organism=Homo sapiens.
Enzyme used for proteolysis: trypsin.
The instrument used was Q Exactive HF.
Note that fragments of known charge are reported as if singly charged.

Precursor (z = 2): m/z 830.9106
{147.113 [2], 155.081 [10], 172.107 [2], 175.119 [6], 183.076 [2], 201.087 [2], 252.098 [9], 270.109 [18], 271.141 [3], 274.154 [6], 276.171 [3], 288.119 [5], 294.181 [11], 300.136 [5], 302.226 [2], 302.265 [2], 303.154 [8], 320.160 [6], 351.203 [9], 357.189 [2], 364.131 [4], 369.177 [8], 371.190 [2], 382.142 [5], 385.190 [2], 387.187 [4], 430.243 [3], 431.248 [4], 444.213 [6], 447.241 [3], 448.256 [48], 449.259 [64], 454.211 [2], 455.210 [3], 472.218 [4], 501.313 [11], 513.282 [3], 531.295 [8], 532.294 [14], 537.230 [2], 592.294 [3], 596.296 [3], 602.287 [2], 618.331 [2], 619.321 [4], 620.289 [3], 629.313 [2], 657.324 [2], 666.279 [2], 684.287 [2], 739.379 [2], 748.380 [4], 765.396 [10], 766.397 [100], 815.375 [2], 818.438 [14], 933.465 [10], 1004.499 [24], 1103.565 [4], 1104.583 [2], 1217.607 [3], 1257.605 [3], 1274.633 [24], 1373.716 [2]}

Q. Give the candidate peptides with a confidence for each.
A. {"[Acetyl]-ASSVGNVADSTEPTKR": "99%"}

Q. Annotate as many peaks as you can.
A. 175.119 is y1, 183.076 is b2-H2O, 201.087 is b2, 270.109 is b3-H2O, 271.141 is VGN internal, 288.119 is b3, 369.177 is b4-H2O, 387.187 is b4, 444.213 is b5, 501.313 is y4, 629.313 is y12-NH3++, 657.324 is b7, 818.438 is y7, 933.465 is y8, 1004.499 is y9, 1103.565 is y10, 1217.607 is y11, 1257.605 is y12-NH3, 1274.633 is y12, 1373.716 is y13

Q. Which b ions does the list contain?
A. b2, b3, b4, b5 and b7.

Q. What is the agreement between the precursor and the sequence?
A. The m/z calculates to 830.9105, so the error is +0.2 ppm.

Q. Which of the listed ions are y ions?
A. y1, y4, y7, y8, y9, y10, y11, y12 and y13.